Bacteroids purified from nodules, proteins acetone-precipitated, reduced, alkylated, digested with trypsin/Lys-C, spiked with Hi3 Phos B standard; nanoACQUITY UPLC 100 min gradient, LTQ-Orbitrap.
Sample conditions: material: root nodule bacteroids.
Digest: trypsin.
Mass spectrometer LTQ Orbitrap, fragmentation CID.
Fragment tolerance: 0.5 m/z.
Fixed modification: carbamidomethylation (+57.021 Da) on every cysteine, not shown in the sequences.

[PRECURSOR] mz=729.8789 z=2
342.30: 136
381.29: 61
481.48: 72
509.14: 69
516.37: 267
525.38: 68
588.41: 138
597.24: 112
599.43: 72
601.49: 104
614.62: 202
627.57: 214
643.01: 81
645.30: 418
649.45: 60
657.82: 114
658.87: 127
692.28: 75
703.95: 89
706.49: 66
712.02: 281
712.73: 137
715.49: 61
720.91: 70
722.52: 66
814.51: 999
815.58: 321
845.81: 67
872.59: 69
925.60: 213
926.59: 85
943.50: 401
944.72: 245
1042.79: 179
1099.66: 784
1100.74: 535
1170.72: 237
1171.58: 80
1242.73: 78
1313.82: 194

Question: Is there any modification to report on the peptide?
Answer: No.

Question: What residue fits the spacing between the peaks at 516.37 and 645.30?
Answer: Difference 128.93, in line with glutamate (E) (residue mass 129.04).

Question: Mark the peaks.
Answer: [(588.41, "y_6"), (814.51, "y_8"), (943.50, "y_9"), (1042.79, "y_10"), (1099.66, "y_11"), (614.62, "y_12++"), (657.82, "y_13++"), (516.37, "b_6"), (645.30, "b_7"), (1170.72, "b_12"), (925.60, "y_9-H2O"), (342.30, "b_4-H2O"), (720.91, "parent-H2O++"), (815.58, "y_8 isotope"), (926.59, "y_9-H2O isotope"), (1100.74, "y_11 isotope"), (1171.58, "b_12 isotope")]

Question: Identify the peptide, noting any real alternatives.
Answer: SGSKGVEPEGLEAAK, high, 99%